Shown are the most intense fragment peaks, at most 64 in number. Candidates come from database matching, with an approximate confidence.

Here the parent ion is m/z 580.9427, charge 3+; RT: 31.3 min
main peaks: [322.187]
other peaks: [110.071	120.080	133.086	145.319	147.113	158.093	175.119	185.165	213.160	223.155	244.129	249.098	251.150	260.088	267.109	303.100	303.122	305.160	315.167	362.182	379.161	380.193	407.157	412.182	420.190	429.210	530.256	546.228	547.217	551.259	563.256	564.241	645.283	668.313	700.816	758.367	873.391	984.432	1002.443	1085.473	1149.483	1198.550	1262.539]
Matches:
#1 VIEHIM[+15.9949]EDLDTNAD[-18.0106]K | probable
Mods: oxidation on M6 and dehydration on D14
Monoisotopic mass: 1739.8036 Da
Explained intensity: 19%
Cleavages seen: 12 of 14
Protein match: Protein S100-A9 (S100A9, P06702)
Location: 58-72
Ions assigned:
a2 185.165
y6 645.283
y5 530.256
y7 758.367
y10-CH4SO 1085.473
y4 429.210
y3 315.167
Imm-H 110.071
b2 213.160
y4-NH3 412.182
y1 147.113
y9-H2O 984.432
y9 1002.443
y10 1149.483
y11-CH4SO 1198.550
y8 873.391
y2 244.129
y11 1262.539

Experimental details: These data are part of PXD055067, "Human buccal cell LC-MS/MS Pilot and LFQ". The sample was obtained from Homo sapiens. Cleaved with trypsin. Instrument used: Q Exactive HF-X. Fragmentation used: HCD.